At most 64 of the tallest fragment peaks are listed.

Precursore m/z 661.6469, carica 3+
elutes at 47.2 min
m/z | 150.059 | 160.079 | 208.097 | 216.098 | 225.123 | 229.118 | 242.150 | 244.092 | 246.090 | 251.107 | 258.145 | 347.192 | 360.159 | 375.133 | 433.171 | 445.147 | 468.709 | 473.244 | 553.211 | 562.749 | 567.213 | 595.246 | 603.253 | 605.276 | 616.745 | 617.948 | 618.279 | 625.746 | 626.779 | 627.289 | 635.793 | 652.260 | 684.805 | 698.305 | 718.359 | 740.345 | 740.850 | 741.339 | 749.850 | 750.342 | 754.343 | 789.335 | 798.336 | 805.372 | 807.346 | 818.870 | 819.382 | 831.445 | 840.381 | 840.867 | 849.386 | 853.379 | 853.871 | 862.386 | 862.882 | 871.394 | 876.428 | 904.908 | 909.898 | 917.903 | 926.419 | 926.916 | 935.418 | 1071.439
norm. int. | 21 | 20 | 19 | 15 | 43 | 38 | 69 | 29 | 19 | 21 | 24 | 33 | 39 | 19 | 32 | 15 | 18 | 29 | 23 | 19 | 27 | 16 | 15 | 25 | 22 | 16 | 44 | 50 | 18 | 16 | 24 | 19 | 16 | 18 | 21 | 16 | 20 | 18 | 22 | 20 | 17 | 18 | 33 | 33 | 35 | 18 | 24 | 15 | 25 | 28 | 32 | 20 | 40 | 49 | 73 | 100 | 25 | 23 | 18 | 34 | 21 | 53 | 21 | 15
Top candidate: LQNELDNVSTLLEEAEK with a calcium ion in place of two protons (+37.947 Da) (unlocalised)
Match probability: 40%
Measured neutral mass: 1981.919 Da
Explained peaks: 225.123 (b2-NH3), 242.150 (b2), 258.145 (y2-H2O), 347.192 (y3), 605.276 (y5), 718.359 (y6), 740.850 (y13-H2O²⁺), 741.339 (y13-NH3²⁺), 749.850 (y13²⁺), 805.372 (y14-H2O²⁺), 831.445 (y7), 862.386 (y15-H2O²⁺), 862.882 (y15-NH3²⁺), 871.394 (y15²⁺), 926.419 (y16-H2O²⁺), 926.916 (y16-NH3²⁺), 935.418 (y16²⁺)

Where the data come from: The origin of the sample is Homo sapiens. Recorded for this sample: strain: HEK293T; material: cells; genotype: overexpression of GFP-USF2; treatment: GFP-Trap pull-down (bait GFP-USF2); extract: GFP-Trap eluate. Proteins were cut into peptides with trypsin. For these measurements the instrument was Orbitrap Exploris 240 and fragmentation was done by HCD.